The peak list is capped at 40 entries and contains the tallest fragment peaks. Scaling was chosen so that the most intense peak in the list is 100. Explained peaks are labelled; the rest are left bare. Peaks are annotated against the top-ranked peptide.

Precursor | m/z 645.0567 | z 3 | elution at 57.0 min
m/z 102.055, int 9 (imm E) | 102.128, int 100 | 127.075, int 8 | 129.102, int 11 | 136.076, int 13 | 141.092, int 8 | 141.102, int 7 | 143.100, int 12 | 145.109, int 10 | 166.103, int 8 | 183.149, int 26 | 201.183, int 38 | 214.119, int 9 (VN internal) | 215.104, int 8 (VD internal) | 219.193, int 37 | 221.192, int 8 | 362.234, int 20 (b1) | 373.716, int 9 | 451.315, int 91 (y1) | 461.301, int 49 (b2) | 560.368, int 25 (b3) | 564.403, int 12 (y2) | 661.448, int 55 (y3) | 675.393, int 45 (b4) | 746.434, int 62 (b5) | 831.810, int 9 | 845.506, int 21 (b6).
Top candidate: [+304.2054]-GVVDAVNALEPIK[+304.2054]
Conf.: 0.99
Modifications: an iTRAQ 8-plex tag on the N-terminus and an iTRAQ 8-plex tag on K13
Theoretical neutral mass: 1932.1505 Da
Explained intensity: 57%
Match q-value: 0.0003
Source protein: Glutathione S-transferase S1 (GstS1, P41043)
Residues: 226-238
Precursor neutral mass: 1932.148 Da
Order not shown by the fragments: N7-E10

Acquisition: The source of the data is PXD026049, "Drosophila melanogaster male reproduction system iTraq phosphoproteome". Derived from Drosophila melanogaster. Recorded for this sample: material: male reproductive system (testis, accessory gland, ejaculatory duct, ejaculatory bulb); extract: TiO2 phosphopeptide enrichment; mixed conditions: Wolbachia wMel-infected and uninfected males, 3 replicates each. Protein cleavage by trypsin. Setup: Q Exactive HF, HCD.